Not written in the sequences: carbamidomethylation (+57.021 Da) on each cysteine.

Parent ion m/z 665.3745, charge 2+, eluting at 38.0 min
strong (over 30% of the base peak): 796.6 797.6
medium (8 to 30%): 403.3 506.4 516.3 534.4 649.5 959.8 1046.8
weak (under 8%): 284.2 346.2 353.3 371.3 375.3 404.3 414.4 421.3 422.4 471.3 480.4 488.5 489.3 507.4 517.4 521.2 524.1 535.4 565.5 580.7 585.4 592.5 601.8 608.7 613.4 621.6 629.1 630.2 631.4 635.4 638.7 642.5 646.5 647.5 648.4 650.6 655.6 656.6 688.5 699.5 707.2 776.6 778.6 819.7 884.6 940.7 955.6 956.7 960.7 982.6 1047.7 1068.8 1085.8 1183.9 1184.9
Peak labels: y3 (375.3) | y4 (488.5) | y5 (585.4) | y6 (642.5) | y7 (699.5) | y8 (796.6) | y9 (959.8) | y10 (1046.8) | y11++ (580.7) | b4 (371.3) | b5 (534.4) | b10 (955.6) | b11 (1068.8) | b12 (1183.9) | b5-H2O (516.3) | b6-H2O (613.4) | a5 (506.4) | prec-H2O++ (656.6) | b5-H2O isotope (517.4) | b5 isotope (535.4) | y8 isotope (797.6) | b10 isotope (956.7) | y9 isotope (960.7) | y10 isotope (1047.7) | b12 isotope (1184.9)
Peptide: LGLSYPGGPILDK, near certain, 99%
Modifications: none; Chemical formula: C62H100N14O18; Monoisotopic mass: 1328.7340 Da; Precursor error: +0.3 ppm; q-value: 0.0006; Protein: tRNA N6-adenosine threonylcarbamoyltransferase (tsaD, A0AAE2EIN6); Location: 171-183; Neutral mass: 1328.734 Da; Specificity: one end was not made by the enzyme

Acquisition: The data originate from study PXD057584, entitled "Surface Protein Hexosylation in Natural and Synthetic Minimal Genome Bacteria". The study covers Mycoplasmoides genitalium G37 and Mycoplasma mycoides subsp. capri str. GM12. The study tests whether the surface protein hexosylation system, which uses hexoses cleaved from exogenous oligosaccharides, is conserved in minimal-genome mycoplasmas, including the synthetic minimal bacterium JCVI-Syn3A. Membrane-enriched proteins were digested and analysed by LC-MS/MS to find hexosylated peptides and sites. Experimental condition: strain: JCVI-Syn3A; material: membrane-enriched cell fraction; genotype: synthetic minimal genome; medium: SP4 medium with 3 mg/mL maltose; time: stationary phase; extract: trypsin/Lys-C digest, C18 cleanup. The digest was prepared with trypsin. Analysis was carried out on LTQ Orbitrap Velos Pro. The fragment scans are low resolution (about ±0.5 m/z).